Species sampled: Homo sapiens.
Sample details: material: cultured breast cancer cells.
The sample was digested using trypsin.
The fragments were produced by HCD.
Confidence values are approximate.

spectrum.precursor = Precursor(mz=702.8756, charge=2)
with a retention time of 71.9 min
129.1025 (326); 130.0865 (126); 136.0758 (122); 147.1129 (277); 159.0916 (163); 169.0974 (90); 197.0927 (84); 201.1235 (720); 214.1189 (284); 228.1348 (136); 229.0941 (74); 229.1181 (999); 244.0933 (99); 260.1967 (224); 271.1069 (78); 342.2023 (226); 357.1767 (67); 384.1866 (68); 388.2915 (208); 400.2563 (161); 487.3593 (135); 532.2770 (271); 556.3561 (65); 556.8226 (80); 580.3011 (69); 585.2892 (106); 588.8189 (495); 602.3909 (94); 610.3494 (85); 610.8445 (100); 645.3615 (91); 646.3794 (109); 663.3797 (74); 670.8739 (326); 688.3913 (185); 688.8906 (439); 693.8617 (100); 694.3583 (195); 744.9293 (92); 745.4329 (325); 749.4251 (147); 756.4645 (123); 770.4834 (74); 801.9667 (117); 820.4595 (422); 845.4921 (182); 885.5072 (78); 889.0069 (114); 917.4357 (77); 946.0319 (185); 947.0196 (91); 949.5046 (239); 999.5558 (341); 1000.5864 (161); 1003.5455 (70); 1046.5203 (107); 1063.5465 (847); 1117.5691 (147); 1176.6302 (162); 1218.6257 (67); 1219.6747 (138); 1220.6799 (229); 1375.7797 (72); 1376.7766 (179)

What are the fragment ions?
147.1129,y1 +K
260.1967,y2 +L
388.2915,y3 +K
487.3593,y4 +V
602.3909,y5 +D
749.4251,y6 +M[+15.9949]
820.4595,y7 +A
949.5046,y8 +E
1063.5465,y9 +N
532.2770,y9²⁺
1176.6302,y10 +I
588.8189,y10²⁺
645.3615,y11²⁺ +L
229.1181,b2 +DL
342.2023,b3 +I
585.2892,b5 +NE
129.1025,y1-H2O
130.0865,y1-NH3
756.4645,y7-CH4SO
885.5072,y8-CH4SO
1046.5203,y9-NH3
556.8226,y10-CH4SO²⁺
580.3011,y10-NH3²⁺
201.1235,a2
670.8739,parent-CH4SO²⁺
694.3583,parent-NH3²⁺
228.1348,int(IN)
244.0933,int(NE)
357.1767,int(INE)

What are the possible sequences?
DLINEAM[+15.9949]DVKLK (very high)

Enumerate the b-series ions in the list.
b2, b3 and b5.

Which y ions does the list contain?
y1, y2, y3, y4, y5, y6, y7, y8, y9, y10 and y11.

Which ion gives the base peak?
m/z 229.1181: b2, the first 2 residues (DL), charge 1+.

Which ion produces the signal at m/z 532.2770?
The peak at m/z 532.2770 comes from y9²⁺, that is, the last 9 residues (NEAMDVKLK), charge 2+.